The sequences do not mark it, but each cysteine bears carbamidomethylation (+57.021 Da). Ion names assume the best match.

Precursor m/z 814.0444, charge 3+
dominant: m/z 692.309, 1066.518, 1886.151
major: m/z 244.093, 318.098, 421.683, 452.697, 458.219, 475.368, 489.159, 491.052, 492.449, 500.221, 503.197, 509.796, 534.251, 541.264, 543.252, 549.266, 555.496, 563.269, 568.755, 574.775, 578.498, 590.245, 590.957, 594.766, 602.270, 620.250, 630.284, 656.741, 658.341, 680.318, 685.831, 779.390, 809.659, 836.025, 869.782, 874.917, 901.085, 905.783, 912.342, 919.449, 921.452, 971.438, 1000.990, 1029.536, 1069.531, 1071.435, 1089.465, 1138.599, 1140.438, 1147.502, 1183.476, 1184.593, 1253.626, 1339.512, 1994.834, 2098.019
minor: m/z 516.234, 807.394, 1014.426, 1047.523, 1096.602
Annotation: 1066.518 -> y9, 692.309 -> y6, 1089.465 -> b10, 574.775 -> y10-NH3^2, 563.269 -> y5, 919.449 -> y8, 1071.435 -> b10-H2O, 503.197 -> int(VENC), 318.098 -> int(SDD), 516.234 -> b5
Call: VGTEEAVENCVSVFNIESDDVK
Probability correct: 90%
Runners-up: n/a
Mods: only the fixed ones
Formula: C102H162N26O41S
Precursor error: +0.1 ppm
Explained intensity: 22%
Cleavages seen: 6 of 21
From protein: Ribonuclease Y (rny, A5FNQ7)
Residues: 200-221
Species: Flavobacterium johnsoniae

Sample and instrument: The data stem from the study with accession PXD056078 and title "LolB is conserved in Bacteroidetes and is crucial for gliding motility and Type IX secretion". Taxon: Flavobacterium johnsoniae. The peptides result from digestion with trypsin. The spectra were recorded on timsTOF Pro.